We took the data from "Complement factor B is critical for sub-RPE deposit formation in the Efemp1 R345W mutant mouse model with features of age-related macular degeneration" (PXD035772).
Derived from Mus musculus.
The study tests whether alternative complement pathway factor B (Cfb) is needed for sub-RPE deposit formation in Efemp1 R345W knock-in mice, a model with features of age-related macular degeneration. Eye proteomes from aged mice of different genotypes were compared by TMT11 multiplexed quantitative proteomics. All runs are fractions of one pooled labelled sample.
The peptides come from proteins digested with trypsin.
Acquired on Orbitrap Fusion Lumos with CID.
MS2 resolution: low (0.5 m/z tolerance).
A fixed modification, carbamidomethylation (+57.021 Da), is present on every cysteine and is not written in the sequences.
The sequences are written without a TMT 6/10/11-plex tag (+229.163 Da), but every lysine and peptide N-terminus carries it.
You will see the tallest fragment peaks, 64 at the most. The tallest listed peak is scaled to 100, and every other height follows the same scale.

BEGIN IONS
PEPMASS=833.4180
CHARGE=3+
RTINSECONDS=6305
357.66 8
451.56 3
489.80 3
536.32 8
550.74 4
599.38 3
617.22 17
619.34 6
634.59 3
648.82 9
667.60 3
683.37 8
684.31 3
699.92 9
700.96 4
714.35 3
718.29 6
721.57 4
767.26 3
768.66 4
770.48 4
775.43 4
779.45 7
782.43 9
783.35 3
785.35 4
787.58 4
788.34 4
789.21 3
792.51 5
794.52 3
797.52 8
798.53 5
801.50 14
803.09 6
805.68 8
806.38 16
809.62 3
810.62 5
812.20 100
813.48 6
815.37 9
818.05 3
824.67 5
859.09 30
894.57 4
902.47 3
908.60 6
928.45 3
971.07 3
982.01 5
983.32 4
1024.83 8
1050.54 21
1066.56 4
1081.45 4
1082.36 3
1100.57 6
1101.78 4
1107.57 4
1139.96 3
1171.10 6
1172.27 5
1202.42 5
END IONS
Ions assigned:
536.32,y2 +CK
683.37,y3 +M[Oxidation]
782.43,y4 +V
699.92,y9(2+)
714.35,b4
357.66,b4(2+)
815.37,b5 +T
902.47,b6 +S
1100.57,b8 +PT
648.82,b10(2+) +PV
801.50,b12(2+) +SW[Dioxidation]
859.09,b13(2+) +D
908.60,b14(2+) +V
982.01,b15(2+) +M[Oxidation]
797.52,b5-H2O
684.31,y3 M+1
783.35,y4 M+1
798.53,b5-H2O M+1
Interpretation: NRVDTSPTPVSW[Dioxidation]DVM[Oxidation]CK
Certainty: probable
Other possibilities: none close
Chemical formula: C100[13C]8H174N26[15N]2O35S2; Calculated mass: 2497.2347 Da; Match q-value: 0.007; Neutral mass: 2497.232 Da